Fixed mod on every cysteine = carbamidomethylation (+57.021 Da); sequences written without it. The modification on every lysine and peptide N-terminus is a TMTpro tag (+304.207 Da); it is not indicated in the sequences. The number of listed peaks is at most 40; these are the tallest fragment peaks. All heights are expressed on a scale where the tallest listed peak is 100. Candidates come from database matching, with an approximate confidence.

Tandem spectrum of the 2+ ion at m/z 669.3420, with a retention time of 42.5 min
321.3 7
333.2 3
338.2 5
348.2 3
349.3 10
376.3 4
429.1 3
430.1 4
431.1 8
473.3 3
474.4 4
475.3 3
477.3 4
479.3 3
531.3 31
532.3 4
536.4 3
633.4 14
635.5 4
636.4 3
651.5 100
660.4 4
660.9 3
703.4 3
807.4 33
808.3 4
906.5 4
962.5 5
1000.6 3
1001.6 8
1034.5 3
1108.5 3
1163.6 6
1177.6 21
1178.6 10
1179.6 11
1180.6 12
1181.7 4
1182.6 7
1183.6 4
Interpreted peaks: 531.3 = y4; 703.4 = y6; 962.5 = y8; 376.3 = b1; 536.4 = b2; 635.5 = b3; 807.4 = b5; 906.5 = b6; 1034.5 = b7; 1163.6 = b8; 348.2 = a1; 660.4 = parent-H2O 2+; 532.3 = y4 iso1; 808.3 = b5 iso1
Proposed sequence: ACVGDVQER
Est. probability: 99%
Modifications: only the fixed ones
Formula: C48[13C]7H93N15[15N]2O19S
Calculated monoisotopic mass: 1336.6730 Da
Precursor mass error: -2.6 ppm
Intensity explained: 30%
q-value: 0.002
Protein: Thrombospondin-2 (THBS2, P35442)
Position in protein: 532-540
Measured neutral mass: 1336.669 Da
Residues whose order the peaks leave open: G4-D5

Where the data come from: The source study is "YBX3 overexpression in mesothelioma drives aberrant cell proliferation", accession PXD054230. The sample is from Homo sapiens. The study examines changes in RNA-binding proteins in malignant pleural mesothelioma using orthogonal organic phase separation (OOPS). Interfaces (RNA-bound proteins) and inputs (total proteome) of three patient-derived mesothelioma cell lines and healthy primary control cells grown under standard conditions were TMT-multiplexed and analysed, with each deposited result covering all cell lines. The sample: material: cultured cells; extract: OOPS interface (RNA-bound proteins); mixed conditions: mesothelioma patient-derived cell lines 7T, 8T, 13T and healthy primary control cells. Proteolysis: trypsin. Acquisition: CID on Orbitrap Fusion Lumos. Fragment m/z values are accurate only to about 0.5.